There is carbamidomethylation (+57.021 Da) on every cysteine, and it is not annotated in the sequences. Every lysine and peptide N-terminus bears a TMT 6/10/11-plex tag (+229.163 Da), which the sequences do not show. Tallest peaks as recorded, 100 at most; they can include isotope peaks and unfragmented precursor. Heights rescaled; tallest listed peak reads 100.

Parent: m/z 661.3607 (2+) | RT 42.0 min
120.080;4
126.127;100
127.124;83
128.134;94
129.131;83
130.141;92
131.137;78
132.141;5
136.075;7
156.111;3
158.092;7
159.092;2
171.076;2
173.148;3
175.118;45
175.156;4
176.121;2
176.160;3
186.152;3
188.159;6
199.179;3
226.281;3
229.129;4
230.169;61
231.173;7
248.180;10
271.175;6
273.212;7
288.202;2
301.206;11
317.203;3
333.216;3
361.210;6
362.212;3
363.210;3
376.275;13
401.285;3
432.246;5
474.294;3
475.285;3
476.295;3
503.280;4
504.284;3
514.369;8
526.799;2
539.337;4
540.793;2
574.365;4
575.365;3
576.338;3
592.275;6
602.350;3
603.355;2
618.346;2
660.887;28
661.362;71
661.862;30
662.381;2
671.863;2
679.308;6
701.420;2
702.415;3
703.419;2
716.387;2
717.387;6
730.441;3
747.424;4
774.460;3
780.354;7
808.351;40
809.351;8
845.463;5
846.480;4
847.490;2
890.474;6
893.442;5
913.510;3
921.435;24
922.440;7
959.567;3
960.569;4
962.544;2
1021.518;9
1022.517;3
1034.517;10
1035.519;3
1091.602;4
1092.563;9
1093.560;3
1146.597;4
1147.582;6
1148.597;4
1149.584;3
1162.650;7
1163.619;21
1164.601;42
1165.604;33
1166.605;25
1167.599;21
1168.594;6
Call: AMCSEIILR
Confidence in the match: high
Modifications: only the fixed ones; Molecular formula: C53[13C]4H101N14[15N]O16S2; Mass error: -2.1 ppm; Explained intensity: 70%; Protein match: GPI alpha-1,4-mannosyltransferase I, stabilizing subunit (PIGX, Q8TBF5); Species: Homo sapiens
Peak annotations:
ion	m/z
reporter ion	126.127
reporter ion	127.124
reporter ion	128.134
reporter ion	129.131
reporter ion	130.141
reporter ion	131.137
reporter ion 13C	132.141
y1-NH3	158.092
y1	175.118
y1 13C	176.121
intact tag	230.169
intact tag 13C	231.173
y2-NH3	271.175
a1	273.212
y2	288.202
b1	301.206
y3	401.285
b2	432.246
y4	514.369
b3	592.275
p 2+	661.362
p 2+ 13C	661.862
b4	679.308
y6	730.441
a5	780.354
b5	808.351
b5 13C	809.351
y7	890.474
a6	893.442
b6	921.435
b6 13C	922.440
y8	1021.518
y8 13C	1022.517
b7	1034.517
b7 13C	1035.519

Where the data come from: Sample species: Homo sapiens. Sample conditions: strain: SaOS-2; material: osteosarcoma cells; tmt mix: MST4 overexpression and empty vector control, three replicates each. Protease: trypsin. Spectra were acquired by HCD fragmentation; the instrument was Orbitrap Fusion.